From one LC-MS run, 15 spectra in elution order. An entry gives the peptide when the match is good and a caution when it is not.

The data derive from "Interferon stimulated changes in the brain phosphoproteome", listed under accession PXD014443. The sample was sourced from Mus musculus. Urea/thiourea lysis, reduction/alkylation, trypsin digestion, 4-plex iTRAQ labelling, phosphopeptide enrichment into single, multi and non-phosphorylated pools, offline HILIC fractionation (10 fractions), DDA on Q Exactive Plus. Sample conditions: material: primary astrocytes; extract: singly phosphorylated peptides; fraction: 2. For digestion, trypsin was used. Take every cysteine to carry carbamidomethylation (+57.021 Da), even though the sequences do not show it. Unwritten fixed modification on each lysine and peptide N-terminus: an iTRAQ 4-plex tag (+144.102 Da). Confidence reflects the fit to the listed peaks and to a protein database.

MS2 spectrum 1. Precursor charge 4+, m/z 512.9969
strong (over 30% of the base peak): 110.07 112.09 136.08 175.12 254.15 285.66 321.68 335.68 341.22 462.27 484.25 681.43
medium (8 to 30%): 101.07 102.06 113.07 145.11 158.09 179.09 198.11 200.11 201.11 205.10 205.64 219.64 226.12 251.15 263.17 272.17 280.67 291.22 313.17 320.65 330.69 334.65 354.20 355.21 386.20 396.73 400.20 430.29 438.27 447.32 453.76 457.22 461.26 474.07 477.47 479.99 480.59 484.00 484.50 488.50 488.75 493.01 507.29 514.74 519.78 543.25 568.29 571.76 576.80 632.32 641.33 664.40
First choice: RHS[Phospho]YENDGGQPHKR, probability 99%
What each peak is: immonium Q at 101.07, immonium E at 102.06, immonium H at 110.07, immonium R-NH3 at 112.09, immonium Y at 136.08, intact tag at 145.11, y1-NH3+ at 158.09, y1+ at 175.12, b2++ at 219.64, internal-QP at 226.12, b3-H3PO4++ at 254.15, b4-H3PO4++ at 335.68, y4++ at 341.22, y5-NH3++ at 396.73, b5-H3PO4++ at 400.20, y2-NH3+ at 430.29, b2+ at 438.27, y2+ at 447.32, y7-NH3++ at 453.76, b6-H3PO4++ at 457.22, y7++ at 462.27, prec-H3PO4++++ at 488.50, prec-H3PO4++++ isotope at 488.75, b3-H3PO4+ at 507.29, b7-H3PO4++ at 514.74, y8++ at 519.78, b8-H3PO4++ at 543.25, y9-NH3++ at 568.29, b9-H3PO4++ at 571.76, y9++ at 576.80, y10-H2O++ at 632.32, y10++ at 641.33, y4-NH3+ at 664.40, y4+ at 681.43

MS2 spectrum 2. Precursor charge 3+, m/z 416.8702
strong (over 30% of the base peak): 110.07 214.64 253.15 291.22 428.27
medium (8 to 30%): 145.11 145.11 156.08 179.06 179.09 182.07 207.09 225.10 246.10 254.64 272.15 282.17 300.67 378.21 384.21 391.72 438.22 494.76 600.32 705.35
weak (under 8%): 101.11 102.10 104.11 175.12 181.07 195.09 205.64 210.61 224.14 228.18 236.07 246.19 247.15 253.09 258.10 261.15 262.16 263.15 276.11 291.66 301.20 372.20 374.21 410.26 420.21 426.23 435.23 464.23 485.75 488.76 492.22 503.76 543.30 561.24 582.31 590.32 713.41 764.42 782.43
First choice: HSS[Phospho]LGDHK, probability 90% / HS[Phospho]SLGDHK, probability 5%
The doubt is over which residue is modified.
What each peak is, taking the likeliest candidate: immonium H at 110.07, intact tag at 145.11, y2++ at 214.64, internal-DH-CO at 225.10, internal-DH at 253.09, y3-H2O++ at 263.15, y3++ at 272.15, b1+ at 282.17, y1+ at 291.22, y4-H2O++ at 291.66, y4++ at 300.67, prec-H3PO4+++ at 384.21, y6-H3PO4++ at 391.72, y2-H2O+ at 410.26, y2+ at 428.27, y7-H3PO4++ at 435.23, b3-H3PO4+ at 438.22, y3+ at 543.30, y4-H2O+ at 582.31, y4+ at 600.32, y5+ at 713.41, y6-H3PO4+ at 782.43

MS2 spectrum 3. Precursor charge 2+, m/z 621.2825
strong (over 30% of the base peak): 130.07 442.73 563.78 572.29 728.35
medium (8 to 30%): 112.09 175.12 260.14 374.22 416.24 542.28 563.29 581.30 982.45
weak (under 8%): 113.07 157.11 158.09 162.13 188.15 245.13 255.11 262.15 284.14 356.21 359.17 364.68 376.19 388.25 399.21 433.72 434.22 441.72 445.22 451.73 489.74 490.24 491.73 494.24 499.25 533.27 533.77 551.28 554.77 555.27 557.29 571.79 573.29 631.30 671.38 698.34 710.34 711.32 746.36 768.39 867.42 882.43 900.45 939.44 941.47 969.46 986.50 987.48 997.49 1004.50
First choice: DRPWS[Phospho]NSR, probability 99%
What each peak is: immonium R-NH3 at 112.09, y1-H2O+ at 157.11, y1-NH3+ at 158.09, y1+ at 175.12, y2-NH3+ at 245.13, b1+ at 260.14, y2+ at 262.15, internal-PW at 284.14, y3-NH3+ at 359.17, y6-H3PO4++ at 364.68, y3+ at 376.19, a2+ at 388.25, b2-NH3+ at 399.21, b2+ at 416.24, b6-H3PO4++ at 441.72, y7-H3PO4++ at 442.73, y4-H3PO4+ at 445.22, prec-H3PO4++ at 572.29, y5-H3PO4+ at 631.30, y6-H3PO4+ at 728.35, b5-H3PO4+ at 768.39, b6-H3PO4+ at 882.43

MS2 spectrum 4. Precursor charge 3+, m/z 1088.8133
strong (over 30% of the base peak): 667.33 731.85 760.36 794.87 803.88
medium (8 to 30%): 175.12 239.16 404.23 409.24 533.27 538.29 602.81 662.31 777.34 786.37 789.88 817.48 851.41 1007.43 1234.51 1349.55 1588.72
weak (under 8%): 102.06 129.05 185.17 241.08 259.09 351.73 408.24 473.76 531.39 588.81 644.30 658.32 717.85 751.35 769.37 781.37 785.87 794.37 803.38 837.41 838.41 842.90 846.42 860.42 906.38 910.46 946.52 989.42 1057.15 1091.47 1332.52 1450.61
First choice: KREDEEEEEGSIVNGS[Phospho]TTEDEEQTR, probability 45% / KREDEEEEEGSIVNGST[Phospho]TEDEEQTR, probability 35% / KREDEEEEEGSIVNGSTT[Phospho]EDEEQTR, probability 15%
The doubt is over which residue is modified.
What each peak is, taking the likeliest candidate: immonium E at 102.06, y1+ at 175.12, internal-EE-H2O at 241.08, internal-EE at 259.09, b3++ at 351.73, y3+ at 404.23, b4++ at 409.24, b5++ at 473.76, y4+ at 533.27, b6++ at 538.29, b7++ at 602.81, y5-H2O+ at 644.30, b8-H2O++ at 658.32, y5+ at 662.31, b8++ at 667.33, b9++ at 731.85, b10-H2O++ at 751.35, b10++ at 760.36, y6+ at 777.34, b11-H2O++ at 794.87, b11++ at 803.88, b4+ at 817.48, b12-H2O++ at 851.41, b12++ at 860.42, y7+ at 906.38, b5+ at 946.52, y8-H2O+ at 989.42, y8+ at 1007.43, y11-H3PO4+ at 1234.51, b11-H2O+ at 1588.72

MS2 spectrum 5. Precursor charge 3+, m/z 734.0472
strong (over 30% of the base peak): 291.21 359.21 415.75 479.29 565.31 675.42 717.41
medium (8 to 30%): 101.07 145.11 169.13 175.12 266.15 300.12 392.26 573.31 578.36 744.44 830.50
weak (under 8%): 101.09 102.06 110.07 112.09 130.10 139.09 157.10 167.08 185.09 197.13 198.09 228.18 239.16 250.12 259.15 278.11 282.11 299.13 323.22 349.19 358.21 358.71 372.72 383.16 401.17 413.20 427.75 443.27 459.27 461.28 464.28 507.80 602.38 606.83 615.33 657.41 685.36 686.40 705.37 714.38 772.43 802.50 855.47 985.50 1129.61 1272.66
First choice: NAKDIPSDTQS[Phospho]PVSTK, probability 85% / NAKDIPSDT[Phospho]QSPVSTK, probability 10%
The doubt is over which residue is modified.
What each peak is, taking the likeliest candidate: immonium Q at 101.07, intact tag at 145.11, internal-PS-CO at 157.10, internal-PS-H2O at 167.08, internal-PV-CO at 169.13, internal-PS at 185.09, internal-PV at 197.13, b1+ at 259.15, internal-PSD-H2O at 282.11, y1+ at 291.21, internal-PSD at 300.12, b4++ at 359.21, y6-H3PO4++ at 372.72, y2+ at 392.26, internal-PSDT at 401.17, internal-DIPS at 413.20, b5++ at 415.75, internal-AKD at 459.27, y3-H2O+ at 461.28, b6++ at 464.28, y3+ at 479.29, b7++ at 507.80, b8++ at 565.31, y4+ at 578.36, b3+ at 602.38, b9-H2O++ at 606.83, y5-H2O+ at 657.41, y5+ at 675.42, b11-H3PO4++ at 714.38, b4+ at 717.41, y6-H3PO4+ at 744.44, a5+ at 802.50, b5+ at 830.50, b8+ at 1129.61, y11-H3PO4+ at 1272.66

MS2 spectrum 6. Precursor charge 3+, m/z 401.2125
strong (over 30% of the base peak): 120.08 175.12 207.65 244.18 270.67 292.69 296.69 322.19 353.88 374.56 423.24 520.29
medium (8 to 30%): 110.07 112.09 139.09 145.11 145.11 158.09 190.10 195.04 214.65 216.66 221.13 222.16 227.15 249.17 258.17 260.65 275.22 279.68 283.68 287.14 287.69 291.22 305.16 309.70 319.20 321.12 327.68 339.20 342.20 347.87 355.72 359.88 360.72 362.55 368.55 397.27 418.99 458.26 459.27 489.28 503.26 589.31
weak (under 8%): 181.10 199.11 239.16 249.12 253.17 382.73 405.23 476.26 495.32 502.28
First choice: IRTS[Phospho]PTFR, probability 95% / IRT[Phospho]SPTFR, probability 5%
The doubt is over which residue is modified.
What each peak is, taking the likeliest candidate: immonium R-NH3 at 112.09, immonium F at 120.08, intact tag at 145.11, y1-NH3+ at 158.09, y1+ at 175.12, internal-PT-H2O at 181.10, internal-PT at 199.11, b2++ at 207.65, internal-TF-CO at 221.13, internal-TF at 249.12, b3-H2O++ at 249.17, b3++ at 258.17, y4++ at 260.65, b4-H3PO4++ at 292.69, y2-NH3+ at 305.16, y2+ at 322.19, prec-H3PO4+++ at 368.55, b2-NH3+ at 397.27, y3-H2O+ at 405.23, y3+ at 423.24, y4-H2O+ at 502.28, y4-NH3+ at 503.26, y4+ at 520.29, y5-H3PO4+ at 589.31

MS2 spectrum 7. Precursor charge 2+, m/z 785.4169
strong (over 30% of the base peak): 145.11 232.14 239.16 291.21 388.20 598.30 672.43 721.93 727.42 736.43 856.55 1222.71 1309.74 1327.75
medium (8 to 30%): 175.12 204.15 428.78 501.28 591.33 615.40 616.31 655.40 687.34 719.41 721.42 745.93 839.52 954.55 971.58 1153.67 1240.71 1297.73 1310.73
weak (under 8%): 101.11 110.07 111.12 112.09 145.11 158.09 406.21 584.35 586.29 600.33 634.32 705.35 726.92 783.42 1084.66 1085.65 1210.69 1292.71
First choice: SSS[Phospho]LDALGPARK, probability 85% / SS[Phospho]SLDALGPARK, probability 10%
The doubt is over which residue is modified.
What each peak is, taking the likeliest candidate: immonium R-NH3 at 112.09, intact tag at 145.11, a1+ at 204.15, b1+ at 232.14, y1+ at 291.21, b3-H3PO4+ at 388.20, y7++ at 428.78, b4-H3PO4+ at 501.28, b11-H3PO4++ at 591.33, y4+ at 615.40, b5-H3PO4+ at 616.31, y5-NH3+ at 655.40, y5+ at 672.43, b6-H3PO4+ at 687.34, prec-H3PO4++ at 736.43, y7-NH3+ at 839.52, y7+ at 856.55, y8-NH3+ at 954.55, y8+ at 971.58, y9+ at 1084.66, y10-H3PO4+ at 1153.67, y11-H3PO4+ at 1240.71

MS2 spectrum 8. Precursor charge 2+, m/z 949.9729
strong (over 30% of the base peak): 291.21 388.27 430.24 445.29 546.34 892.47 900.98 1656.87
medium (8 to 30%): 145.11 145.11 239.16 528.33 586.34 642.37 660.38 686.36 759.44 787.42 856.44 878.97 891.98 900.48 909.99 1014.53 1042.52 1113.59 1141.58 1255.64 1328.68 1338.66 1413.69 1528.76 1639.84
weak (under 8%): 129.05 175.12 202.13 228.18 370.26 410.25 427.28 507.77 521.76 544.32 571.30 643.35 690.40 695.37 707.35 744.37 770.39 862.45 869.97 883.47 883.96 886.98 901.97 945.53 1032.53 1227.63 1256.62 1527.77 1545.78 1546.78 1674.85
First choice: GLDRSNS[Phospho]WVNTGPK, probability 95%
What each peak is: intact tag at 145.11, b1+ at 202.13, y1+ at 291.21, y2-H2O+ at 370.26, y2+ at 388.27, y3-H2O+ at 427.28, b3+ at 430.24, y3+ at 445.29, b8-H3PO4++ at 521.76, y4-H2O+ at 528.33, y4+ at 546.34, b9-H3PO4++ at 571.30, b4+ at 586.34, y5-H2O+ at 642.37, y5-NH3+ at 643.35, y5+ at 660.38, y11-H3PO4++ at 686.36, b12-H3PO4++ at 707.35, y6+ at 759.44, b6-NH3+ at 770.39, b6+ at 787.42, b7-H3PO4+ at 856.44, prec-H3PO4++ at 900.98, y7+ at 945.53, b8-H3PO4+ at 1042.52, b9-H3PO4+ at 1141.58, b10-H3PO4+ at 1255.64, b12-H3PO4+ at 1413.69

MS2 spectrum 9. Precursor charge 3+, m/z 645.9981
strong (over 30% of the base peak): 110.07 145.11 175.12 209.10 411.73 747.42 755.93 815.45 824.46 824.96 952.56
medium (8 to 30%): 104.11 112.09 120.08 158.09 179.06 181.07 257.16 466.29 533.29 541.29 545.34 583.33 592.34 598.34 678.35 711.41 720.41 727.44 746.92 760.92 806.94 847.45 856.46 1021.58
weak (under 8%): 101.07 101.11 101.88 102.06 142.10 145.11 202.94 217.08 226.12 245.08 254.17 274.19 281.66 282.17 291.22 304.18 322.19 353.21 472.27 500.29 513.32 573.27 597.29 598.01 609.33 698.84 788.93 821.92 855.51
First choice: HAIM[Oxidation]RSPQMVS[Phospho]AIVR, probability 75% / HAIM[Oxidation]RS[Phospho]PQMVSAIVR, probability 15% / HAIMRSPQM[Oxidation]VS[Phospho]AIVR, probability 5%
The doubt is over which residue is modified.
What each peak is, taking the likeliest candidate: immonium Q at 101.07, immonium H at 110.07, immonium R-NH3 at 112.09, intact tag at 145.11, y1-NH3+ at 158.09, y1+ at 175.12, a1+ at 254.17, y2-NH3+ at 257.16, y2+ at 274.19, b1+ at 282.17, b2+ at 353.21, b3+ at 466.29, b8++ at 541.29, b6+ at 856.46

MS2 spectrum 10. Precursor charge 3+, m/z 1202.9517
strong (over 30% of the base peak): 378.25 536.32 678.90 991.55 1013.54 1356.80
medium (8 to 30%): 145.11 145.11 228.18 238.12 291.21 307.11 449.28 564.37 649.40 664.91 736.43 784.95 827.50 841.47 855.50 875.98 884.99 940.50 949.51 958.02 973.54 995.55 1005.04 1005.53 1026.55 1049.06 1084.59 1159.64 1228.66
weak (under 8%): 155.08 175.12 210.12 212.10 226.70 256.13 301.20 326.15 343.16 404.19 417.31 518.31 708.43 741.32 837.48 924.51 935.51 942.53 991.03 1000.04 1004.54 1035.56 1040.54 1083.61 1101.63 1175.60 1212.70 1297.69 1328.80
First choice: KFSGFSAAKPNNSEQAPSS[Phospho]PAPGTSLSASK, probability 95%
What each peak is: intact tag at 145.11, internal-PG at 155.08, internal-PN at 212.10, internal-APS-H2O at 238.12, internal-APS at 256.13, y1+ at 291.21, internal-PNN at 326.15, internal-PGTS at 343.16, y2+ at 378.25, b1+ at 417.31, y3+ at 449.28, y4-H2O+ at 518.31, y4+ at 536.32, b2+ at 564.37, y5+ at 649.40, b9++ at 678.90, b4+ at 708.43, y6+ at 736.43, a5+ at 827.50, y7+ at 837.48, b12++ at 841.47, b5+ at 855.50, b13-H2O++ at 875.98, b13++ at 884.99, b6-H2O+ at 924.51, b14-H2O++ at 940.50, b6+ at 942.53, b14++ at 949.51, y9-H2O+ at 973.54, y9+ at 991.55, b7-H2O+ at 995.55, b15-H2O++ at 1004.54, b15++ at 1013.54, b16-NH3++ at 1040.54, b16++ at 1049.06, y11+ at 1159.64, y12-H3PO4+ at 1228.66, a9+ at 1328.80, b9+ at 1356.80

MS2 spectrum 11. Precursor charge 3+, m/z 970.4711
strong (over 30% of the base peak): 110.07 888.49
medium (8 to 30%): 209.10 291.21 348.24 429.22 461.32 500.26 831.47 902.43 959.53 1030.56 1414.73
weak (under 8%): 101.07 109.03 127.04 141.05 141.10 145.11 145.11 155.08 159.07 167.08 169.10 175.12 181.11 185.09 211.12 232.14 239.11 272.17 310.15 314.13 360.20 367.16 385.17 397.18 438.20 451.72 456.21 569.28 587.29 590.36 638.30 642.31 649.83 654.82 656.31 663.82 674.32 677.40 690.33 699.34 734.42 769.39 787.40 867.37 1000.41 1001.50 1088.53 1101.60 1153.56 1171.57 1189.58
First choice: SQS[Phospho]ASSIDVSTHAPSEAAAGPGSELGK, probability 80% / SQSAS[Phospho]SIDVSTHAPSEAAAGPGSELGK, probability 10%
The doubt is over which residue is modified.
What each peak is, taking the likeliest candidate: immonium Q at 101.07, immonium H at 110.07, internal-AP-CO at 141.10, intact tag at 145.11, internal-GP at 155.08, internal-PS-H2O at 167.08, internal-AP at 169.10, internal-HA-CO at 181.11, internal-PS at 185.09, internal-HA at 209.10, internal-TH-CO at 211.12, b1+ at 232.14, internal-TH at 239.11, y1+ at 291.21, internal-THA at 310.15, internal-PSE at 314.13, y2+ at 348.24, b2+ at 360.20, internal-APSE at 385.17, internal-STHA at 397.18, b3-H3PO4+ at 429.22, internal-PSEAA at 456.21, y3+ at 461.32, b4-H3PO4+ at 500.26, b5-H3PO4+ at 587.29, y4+ at 590.36, b12-H3PO4++ at 663.82, b6-H3PO4+ at 674.32, y5+ at 677.40, b13-H3PO4++ at 699.34, y6+ at 734.42, b7-H3PO4+ at 787.40, y7+ at 831.47, b7-H2O+ at 867.37, y8+ at 888.49, b8-H3PO4+ at 902.43, y9+ at 959.53, b8+ at 1000.41, b9-H3PO4+ at 1001.50, y10+ at 1030.56, b10-H3PO4+ at 1088.53, y11+ at 1101.60, b11-H3PO4+ at 1189.58, y14+ at 1414.73

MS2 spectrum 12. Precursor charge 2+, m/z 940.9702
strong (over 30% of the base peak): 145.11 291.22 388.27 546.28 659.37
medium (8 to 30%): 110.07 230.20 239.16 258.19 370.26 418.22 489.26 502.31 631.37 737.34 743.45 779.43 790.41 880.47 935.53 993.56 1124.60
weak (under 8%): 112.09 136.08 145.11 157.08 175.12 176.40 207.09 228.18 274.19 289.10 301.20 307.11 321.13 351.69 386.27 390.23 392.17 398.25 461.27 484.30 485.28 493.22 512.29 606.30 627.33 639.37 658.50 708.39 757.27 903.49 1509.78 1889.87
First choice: LCAGIMITAS[Phospho]HNPK, probability 95%
What each peak is: immonium H at 110.07, intact tag at 145.11, a1+ at 230.20, b1+ at 258.19, y1-NH3+ at 274.19, internal-CAG at 289.10, y1+ at 291.22, y2-H2O+ at 370.26, y2+ at 388.27, a2+ at 390.23, b2+ at 418.22, a3+ at 461.27, y3-NH3+ at 485.28, b3+ at 489.26, y3+ at 502.31, b4+ at 546.28, a5+ at 631.37, y4+ at 639.37, b5+ at 659.37, y5-H3PO4+ at 708.39, y6-H3PO4+ at 779.43, b6+ at 790.41, y7-H3PO4+ at 880.47, b7+ at 903.49, y8-H3PO4+ at 993.56, y9-H3PO4+ at 1124.60

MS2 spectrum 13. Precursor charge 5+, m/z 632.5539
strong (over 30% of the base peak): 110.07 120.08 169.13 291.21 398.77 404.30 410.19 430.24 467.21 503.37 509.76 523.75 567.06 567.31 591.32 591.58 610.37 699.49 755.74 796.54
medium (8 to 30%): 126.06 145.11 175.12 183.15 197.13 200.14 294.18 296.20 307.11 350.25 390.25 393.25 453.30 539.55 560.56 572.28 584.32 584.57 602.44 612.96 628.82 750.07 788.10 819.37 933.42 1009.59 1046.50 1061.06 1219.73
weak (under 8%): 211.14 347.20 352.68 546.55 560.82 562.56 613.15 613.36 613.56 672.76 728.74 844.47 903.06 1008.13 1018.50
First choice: SSNRDDNLPLTEAVRPKT[Phospho]PPVVIK, probability 80% / SSNRDDNLPLT[Phospho]EAVRPKTPPVVIK, probability 20%
The doubt is over which residue is modified.
What each peak is, taking the likeliest candidate: intact tag at 145.11, internal-PV-CO at 169.13, internal-LP-CO at 183.15, internal-PV at 197.13, internal-LP at 211.14, y1+ at 291.21, internal-PPV at 294.18, internal-PVV at 296.20, y5++ at 350.25, b5++ at 352.68, internal-PPVV at 393.25, y6++ at 398.77, y2+ at 404.30, b6++ at 410.19, b7++ at 467.21, y3+ at 503.37, b8++ at 523.75, b9++ at 572.28, y4+ at 602.44, prec-H3PO4^5 at 612.96, prec-H3PO4^5 isotope at 613.15, prec-H3PO4^5 2nd isotope at 613.36, prec-H3PO4^5 3rd isotope at 613.56, b10++ at 628.82, y5+ at 699.49, y6+ at 796.54, b6+ at 819.37, y14-H3PO4++ at 903.06, b7+ at 933.42, y16-H3PO4++ at 1008.13, a8+ at 1018.50, b8+ at 1046.50

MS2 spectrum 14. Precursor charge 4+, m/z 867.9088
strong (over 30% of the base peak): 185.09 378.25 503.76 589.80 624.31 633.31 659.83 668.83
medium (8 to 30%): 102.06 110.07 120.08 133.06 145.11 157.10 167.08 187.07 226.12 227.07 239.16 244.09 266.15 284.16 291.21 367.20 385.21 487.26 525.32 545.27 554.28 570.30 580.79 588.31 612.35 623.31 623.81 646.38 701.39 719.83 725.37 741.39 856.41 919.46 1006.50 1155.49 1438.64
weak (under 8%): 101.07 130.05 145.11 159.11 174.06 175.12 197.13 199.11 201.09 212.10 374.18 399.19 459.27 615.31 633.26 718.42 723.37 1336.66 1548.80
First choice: NKDSASDTASAIVPSVTPSVDS[Phospho]DDESFSK, probability 70% / NKDSASDTASAIVPSVTPS[Phospho]VDSDDESFSK, probability 20% / NKDSASDTASAIVPSVT[Phospho]PSVDSDDESFSK, probability 5%
The doubt is over which residue is modified.
What each peak is, taking the likeliest candidate: immonium E at 102.06, immonium F at 120.08, intact tag at 145.11, internal-PS-CO at 157.10, internal-PS-H2O at 167.08, internal-PS at 185.09, internal-VP at 197.13, internal-TP at 199.11, internal-VPS-H2O at 266.15, internal-VPS at 284.16, y1+ at 291.21, y2+ at 378.25, internal-PSVT at 385.21, internal-PSVD at 399.19, b7++ at 503.76, y3+ at 525.32, b8-H2O++ at 545.27, b8++ at 554.28, b9-H2O++ at 580.79, b9++ at 589.80, y4+ at 612.35, b10-H2O++ at 624.31, b10++ at 633.31, b3+ at 646.38, b11-H2O++ at 659.83, b11++ at 668.83, y12-H3PO4++ at 719.83, y5-H2O+ at 723.37, b12++ at 725.37, y5+ at 741.39, y6+ at 856.41, b7+ at 1006.50, y9-H3PO4+ at 1155.49, b11+ at 1336.66, y12-H3PO4+ at 1438.64, b13+ at 1548.80

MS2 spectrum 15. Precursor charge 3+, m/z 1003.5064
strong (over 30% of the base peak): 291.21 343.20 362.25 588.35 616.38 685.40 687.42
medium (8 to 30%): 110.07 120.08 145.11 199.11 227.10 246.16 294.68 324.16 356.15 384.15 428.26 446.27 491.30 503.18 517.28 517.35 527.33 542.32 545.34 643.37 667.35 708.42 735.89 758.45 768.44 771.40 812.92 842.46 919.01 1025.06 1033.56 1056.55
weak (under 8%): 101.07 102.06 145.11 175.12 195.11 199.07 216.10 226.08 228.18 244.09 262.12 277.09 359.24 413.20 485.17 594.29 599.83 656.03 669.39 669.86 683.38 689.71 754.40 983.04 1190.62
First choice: WRSLGS[Phospho]LSQGSANATVLDVAQTGGHK, probability 45% / WRS[Phospho]LGSLSQGSANATVLDVAQTGGHK, probability 25% / WRSLGSLS[Phospho]QGSANATVLDVAQTGGHK, probability 15%
The doubt is over which residue is modified.
What each peak is, taking the likeliest candidate: immonium Q at 101.07, immonium H at 110.07, intact tag at 145.11, internal-GSA at 216.10, y1+ at 291.21, y4+ at 542.32, b10-H3PO4++ at 599.83, y5+ at 643.37, b4-H2O+ at 669.39, b4+ at 687.42, b13-H3PO4++ at 735.89, y6-NH3+ at 754.40, b14-H3PO4++ at 771.40, y7+ at 842.46, y9+ at 1056.55